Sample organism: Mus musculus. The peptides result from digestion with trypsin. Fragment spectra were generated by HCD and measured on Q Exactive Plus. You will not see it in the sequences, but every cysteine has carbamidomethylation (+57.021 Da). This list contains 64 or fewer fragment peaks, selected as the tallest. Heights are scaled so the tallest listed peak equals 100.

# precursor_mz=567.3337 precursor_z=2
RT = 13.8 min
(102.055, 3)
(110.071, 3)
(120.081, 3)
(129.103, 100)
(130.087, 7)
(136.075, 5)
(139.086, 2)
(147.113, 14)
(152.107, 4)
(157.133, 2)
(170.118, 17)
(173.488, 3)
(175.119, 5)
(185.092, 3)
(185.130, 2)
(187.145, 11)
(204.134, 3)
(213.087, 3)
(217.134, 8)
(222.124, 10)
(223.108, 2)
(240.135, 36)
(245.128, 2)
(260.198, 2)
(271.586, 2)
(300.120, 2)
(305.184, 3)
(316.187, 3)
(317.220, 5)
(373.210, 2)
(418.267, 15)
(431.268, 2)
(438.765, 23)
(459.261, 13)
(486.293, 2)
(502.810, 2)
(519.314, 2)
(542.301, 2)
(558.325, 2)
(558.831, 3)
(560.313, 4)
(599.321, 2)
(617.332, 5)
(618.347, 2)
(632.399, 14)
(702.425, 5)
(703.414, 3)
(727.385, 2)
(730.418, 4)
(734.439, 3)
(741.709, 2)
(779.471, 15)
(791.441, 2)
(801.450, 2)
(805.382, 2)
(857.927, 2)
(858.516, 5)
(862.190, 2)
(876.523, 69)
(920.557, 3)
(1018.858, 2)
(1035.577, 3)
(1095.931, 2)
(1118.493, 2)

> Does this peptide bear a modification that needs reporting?
Yes, it carries hydroxyisobutyrylation on K5.

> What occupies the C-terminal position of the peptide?
K (lysine).

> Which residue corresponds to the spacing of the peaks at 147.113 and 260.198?
The residue matching the gap of 113.085 is leucine or isoleucine (L/I), residue mass 113.084.

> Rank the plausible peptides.
EKPFK(+86.04)TGLK - fairly high

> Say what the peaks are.
y1 = 147.113, y2 = 260.198, y3 = 317.220, y4 = 418.267, y5 = 632.399, y6 = 779.471, y7 = 876.523, y7^2 = 438.765, y8^2 = 502.810, y1-18 = 129.103, y1-17 = 130.087, y7-18 = 858.516, b2-18 = 240.135, a1 = 102.055, precursor-18^2 = 558.325, internal PF-28 = 217.134, internal PF = 245.128, internal K(+86.04)T = 316.187, internal K(+86.04)TG = 373.210, internal PFK(+86.04) = 459.261, internal K(+86.04)TGL = 486.293, internal PFK(+86.04)T = 560.313, internal PFK(+86.04)TG = 617.332, internal PFK(+86.04)TGL = 730.418, immonium F = 120.081